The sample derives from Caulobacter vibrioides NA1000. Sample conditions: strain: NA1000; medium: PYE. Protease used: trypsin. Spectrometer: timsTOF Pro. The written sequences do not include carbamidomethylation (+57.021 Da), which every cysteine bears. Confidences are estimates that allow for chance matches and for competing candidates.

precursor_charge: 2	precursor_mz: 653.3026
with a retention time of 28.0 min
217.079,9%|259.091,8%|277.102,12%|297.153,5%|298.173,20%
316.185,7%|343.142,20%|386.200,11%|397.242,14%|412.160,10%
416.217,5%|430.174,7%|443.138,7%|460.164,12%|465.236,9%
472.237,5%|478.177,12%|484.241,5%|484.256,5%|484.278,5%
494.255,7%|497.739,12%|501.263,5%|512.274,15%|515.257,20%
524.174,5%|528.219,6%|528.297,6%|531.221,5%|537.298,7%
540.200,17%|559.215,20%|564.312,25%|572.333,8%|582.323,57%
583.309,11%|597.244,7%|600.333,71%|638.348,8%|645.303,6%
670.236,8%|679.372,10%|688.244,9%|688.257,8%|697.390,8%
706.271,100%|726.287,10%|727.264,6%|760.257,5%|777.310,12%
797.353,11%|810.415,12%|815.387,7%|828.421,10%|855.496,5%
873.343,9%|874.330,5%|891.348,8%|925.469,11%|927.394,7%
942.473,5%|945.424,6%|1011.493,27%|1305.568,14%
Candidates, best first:
1. TLTVNAPMNSEE | confident
Modifications: none | Calculated mass: 1304.5918 Da | Error: -0.9 ppm | Intensity explained: 62% | Organism: Caulobacter vibrioides | Peptide ends: one end was not made by the enzyme | Order not fixed by the main ion series: T1-T3
Ions assigned: y6 at 706.271; b6 at 600.333; b6-H2O at 582.323; b10-H2O at 1011.493; b3-H2O at 298.173; internal-PMN at 343.142; internal-PMNSE at 559.215; b5-NH3 at 512.274; b4-H2O at 397.242; y4-H2O at 460.164; y7 at 777.310; b8-H2O at 810.415; y4 at 478.177; y2 at 277.102; b6-NH3 at 583.309; internal-TVNA at 386.200; b7-H2O at 679.372; b8 at 828.421; y8-H2O at 873.343; y2-H2O at 259.091; y8 at 891.348; b7 at 697.390; y6-H2O at 688.257; b3 at 316.185; internal-PMNS at 430.174; b9 at 942.473; y8-NH3 at 874.330